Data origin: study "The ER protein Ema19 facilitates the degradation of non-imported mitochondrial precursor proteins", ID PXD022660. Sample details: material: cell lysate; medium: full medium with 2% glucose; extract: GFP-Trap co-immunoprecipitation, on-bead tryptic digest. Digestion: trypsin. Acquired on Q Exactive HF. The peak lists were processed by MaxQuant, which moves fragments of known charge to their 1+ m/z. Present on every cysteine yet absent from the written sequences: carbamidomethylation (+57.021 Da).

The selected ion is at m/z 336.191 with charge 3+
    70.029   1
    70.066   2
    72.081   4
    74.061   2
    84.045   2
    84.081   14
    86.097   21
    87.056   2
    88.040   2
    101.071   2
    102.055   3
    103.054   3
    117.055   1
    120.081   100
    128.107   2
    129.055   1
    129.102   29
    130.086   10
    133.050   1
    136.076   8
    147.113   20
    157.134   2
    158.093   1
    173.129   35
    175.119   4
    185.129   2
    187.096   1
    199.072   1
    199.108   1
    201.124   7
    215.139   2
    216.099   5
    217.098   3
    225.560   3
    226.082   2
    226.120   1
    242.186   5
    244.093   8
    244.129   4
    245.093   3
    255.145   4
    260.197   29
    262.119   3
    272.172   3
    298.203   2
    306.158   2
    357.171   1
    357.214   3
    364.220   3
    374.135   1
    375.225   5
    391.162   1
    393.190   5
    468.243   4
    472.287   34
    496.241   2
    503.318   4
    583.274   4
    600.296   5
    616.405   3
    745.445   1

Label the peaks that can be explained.
* 147.113 = y1
* 74.061 = y1^2
* 260.197 = y2
* 375.225 = y3
* 503.318 = y4
* 616.405 = y5
* 745.445 = y6
* 262.119 = b2
* 391.162 = b3
* 129.102 = y1-H2O
* 130.086 = y1-NH3
* 242.186 = y2-H2O
* 357.214 = y3-H2O
* 364.220 = y6-H2O^2
* 245.093 = b2-NH3
* 374.135 = b3-NH3
* 216.099 = internal-NE-CO
* 226.082 = internal-NE-H2O
* 244.093 = internal-NE
* 244.129 = internal-KD
* 84.045 = imm E-H2O
* 84.081 = imm K-NH3
* 86.097 = imm L/I
* 87.056 = imm N
* 88.040 = imm D
* 102.055 = imm E
* 120.081 = imm F

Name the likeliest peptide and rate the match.
1. FNEIKDIK	99%